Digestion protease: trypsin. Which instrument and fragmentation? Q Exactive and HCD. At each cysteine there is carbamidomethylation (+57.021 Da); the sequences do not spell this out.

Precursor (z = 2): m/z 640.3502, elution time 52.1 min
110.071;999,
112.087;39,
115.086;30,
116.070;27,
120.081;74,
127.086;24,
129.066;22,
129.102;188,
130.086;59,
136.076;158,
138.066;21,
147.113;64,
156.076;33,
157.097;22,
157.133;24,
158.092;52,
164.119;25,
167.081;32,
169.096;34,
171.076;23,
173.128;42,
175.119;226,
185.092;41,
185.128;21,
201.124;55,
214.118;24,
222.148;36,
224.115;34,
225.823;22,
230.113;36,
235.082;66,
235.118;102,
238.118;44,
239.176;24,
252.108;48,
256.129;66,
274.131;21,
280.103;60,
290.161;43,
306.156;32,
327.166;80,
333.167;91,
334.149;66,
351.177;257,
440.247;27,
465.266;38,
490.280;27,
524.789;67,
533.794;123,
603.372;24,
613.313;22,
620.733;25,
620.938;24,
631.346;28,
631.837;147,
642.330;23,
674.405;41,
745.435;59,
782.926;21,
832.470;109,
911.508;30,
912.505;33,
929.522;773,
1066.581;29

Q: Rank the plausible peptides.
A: VNHPSAALMALR
ID confidence: 99%
Also possible: none

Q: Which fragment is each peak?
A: imm(H) (110.071); imm(R-NH3) (112.087); int. PS-CO (157.097); int. AL-CO (157.133); y1-NH3+ (158.092); int. PS-H2O (167.081); y1+ (175.119); int. PS (185.092); int. AL (185.128); b2+ (214.118); int. NH-CO (224.115); int. SAA (230.113); int. HP (235.118); int. PSA-H2O (238.118); int. NH (252.108); int. PSA (256.129); int. PSAA (327.166); b3-H2O+ (333.167); b3-NH3+ (334.149); b3+ (351.177); int. PSAAL (440.247); y9++ (465.266); y4+ (490.280); y10-H2O++ (524.789); y10++ (533.794); parent-H2O++ (631.346); parent-NH3++ (631.837); y6+ (674.405); y7+ (745.435); y8+ (832.470); y9-H2O+ (911.508); y9-H2O+ isotope (912.505); y9+ (929.522); y10+ (1066.581)

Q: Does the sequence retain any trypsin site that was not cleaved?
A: No.

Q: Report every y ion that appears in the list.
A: y1, y4, y6, y7, y8, y9 and y10.